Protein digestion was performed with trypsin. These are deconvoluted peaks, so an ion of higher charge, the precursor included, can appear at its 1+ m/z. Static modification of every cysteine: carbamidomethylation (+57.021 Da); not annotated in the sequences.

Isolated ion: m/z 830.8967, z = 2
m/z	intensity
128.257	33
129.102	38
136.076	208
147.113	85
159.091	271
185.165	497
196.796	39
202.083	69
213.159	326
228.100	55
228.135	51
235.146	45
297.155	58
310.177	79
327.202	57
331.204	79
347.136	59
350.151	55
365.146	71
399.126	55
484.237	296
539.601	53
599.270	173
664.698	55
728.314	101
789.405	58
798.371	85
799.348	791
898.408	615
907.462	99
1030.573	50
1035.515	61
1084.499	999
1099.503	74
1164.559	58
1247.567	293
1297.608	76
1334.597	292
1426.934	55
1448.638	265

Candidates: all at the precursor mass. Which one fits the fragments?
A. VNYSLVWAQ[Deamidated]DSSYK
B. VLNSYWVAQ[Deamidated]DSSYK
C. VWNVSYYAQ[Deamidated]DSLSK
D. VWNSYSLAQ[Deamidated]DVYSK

Answer: B
How many b and y ions does each candidate match? 7 for A, 13 for B, 1 for C and 1 for D.

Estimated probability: 99%
Fragment annotation: [(129.102, "y1-H2O"), (136.076, "Imm-Y"), (147.113, "y1"), (159.091, "Imm-W"), (185.165, "a2"), (202.083, "int NS"), (213.159, "b2"), (228.135, "int LN"), (310.177, "y2"), (327.202, "b3"), (347.136, "int NSY-H2O"), (350.151, "int YW"), (365.146, "int NSY"), (484.237, "y4"), (599.270, "y5"), (728.314, "y6"), (799.348, "y7"), (898.408, "y8"), (1084.499, "y9"), (1247.567, "y10"), (1334.597, "y11"), (1448.638, "y12")]